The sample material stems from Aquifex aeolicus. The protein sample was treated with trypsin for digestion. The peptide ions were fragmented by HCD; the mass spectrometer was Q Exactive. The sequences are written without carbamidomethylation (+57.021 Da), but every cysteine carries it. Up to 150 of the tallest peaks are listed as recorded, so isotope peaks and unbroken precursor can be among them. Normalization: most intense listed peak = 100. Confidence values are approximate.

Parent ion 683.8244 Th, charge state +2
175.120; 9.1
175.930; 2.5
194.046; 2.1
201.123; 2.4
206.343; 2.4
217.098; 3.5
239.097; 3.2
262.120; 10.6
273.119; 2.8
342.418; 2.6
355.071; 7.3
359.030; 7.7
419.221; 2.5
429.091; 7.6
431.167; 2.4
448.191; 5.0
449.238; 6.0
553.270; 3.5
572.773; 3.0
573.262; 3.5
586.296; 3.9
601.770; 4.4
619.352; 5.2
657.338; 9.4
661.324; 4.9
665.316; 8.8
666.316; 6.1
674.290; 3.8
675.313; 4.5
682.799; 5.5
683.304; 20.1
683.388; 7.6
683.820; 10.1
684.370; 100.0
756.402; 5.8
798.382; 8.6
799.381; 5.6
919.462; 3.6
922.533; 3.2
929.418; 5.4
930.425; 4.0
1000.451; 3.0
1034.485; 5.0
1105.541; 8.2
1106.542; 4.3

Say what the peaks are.
mz,ion
449.238,y5
586.296,y6 +H
657.338,y7 +A
756.402,y8 +V
919.462,y9 +Y
1034.485,y10 +D
1105.541,y11 +A
553.270,y11++
262.120,b2 +FN
448.191,b4 +AD
573.262,b11-H2O++
601.770,b12-H2O++
675.313,precursor-NH3++
1106.542,y11 isotope

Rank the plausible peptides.
FNADYVAHGSTGK
Match confidence: 99%